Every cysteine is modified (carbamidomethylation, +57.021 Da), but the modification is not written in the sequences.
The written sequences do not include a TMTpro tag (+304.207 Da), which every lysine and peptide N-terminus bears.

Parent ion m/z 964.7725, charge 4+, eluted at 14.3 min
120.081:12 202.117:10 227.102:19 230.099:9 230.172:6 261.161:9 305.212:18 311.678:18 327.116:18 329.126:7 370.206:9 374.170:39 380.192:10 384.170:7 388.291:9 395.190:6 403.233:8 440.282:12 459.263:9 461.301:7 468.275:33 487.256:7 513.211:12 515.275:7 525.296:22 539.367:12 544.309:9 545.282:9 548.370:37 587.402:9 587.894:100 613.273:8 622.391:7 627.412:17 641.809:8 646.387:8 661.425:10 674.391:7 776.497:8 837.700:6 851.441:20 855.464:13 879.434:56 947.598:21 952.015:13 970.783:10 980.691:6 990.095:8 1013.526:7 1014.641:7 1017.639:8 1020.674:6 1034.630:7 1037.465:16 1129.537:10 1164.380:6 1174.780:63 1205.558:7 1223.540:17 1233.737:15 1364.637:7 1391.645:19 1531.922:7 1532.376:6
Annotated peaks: 548.370: y2; 980.691: y3; 539.367: y4^2; 1174.780: y5; 587.894: y5^2; 661.425: y6^2; 622.391: y11^3; 990.095: y13^2; 468.275: b1; 525.296: b2; 879.434: b5; 1223.540: b8; 1391.645: b10; 1205.558: b8-18; 440.282: a1; 851.441: a5; 227.102: int. PE; 261.161: int. FL; 329.126: int. CPA; 374.170: int. PEF; 395.190: int. PAPE; 487.256: int. PEFL; 513.211: int. PSCPA; 544.309: int. PSVFL; 627.412: int. PPK; 120.081: F immonium; 305.212: whole tag
Candidate: YGPPCPSCPAPEFLGGPSVFLFPPKPK
Confidence in the match: 0.90
Theoretical neutral mass: 3855.0714 Da
Matched intensity: 63%
Bond coverage: 12 of 26
Residues whose order the peaks leave open: P3-C5, P6-C8, P9-A10, P11-L14, P17-L21, P26-K27

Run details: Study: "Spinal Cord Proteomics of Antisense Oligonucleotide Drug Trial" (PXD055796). Organism: Homo sapiens. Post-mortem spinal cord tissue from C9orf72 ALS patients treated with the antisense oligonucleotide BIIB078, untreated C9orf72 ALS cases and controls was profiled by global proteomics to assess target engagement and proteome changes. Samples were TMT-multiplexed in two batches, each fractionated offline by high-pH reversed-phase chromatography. Conditions of this sample: run type: fraction series; material: spinal cord tissue; extract: high-pH reversed-phase peptide fraction; fraction: 49. Proteolysis: trypsin. Instrument used: Orbitrap Astral. Fragmentation used: HCD.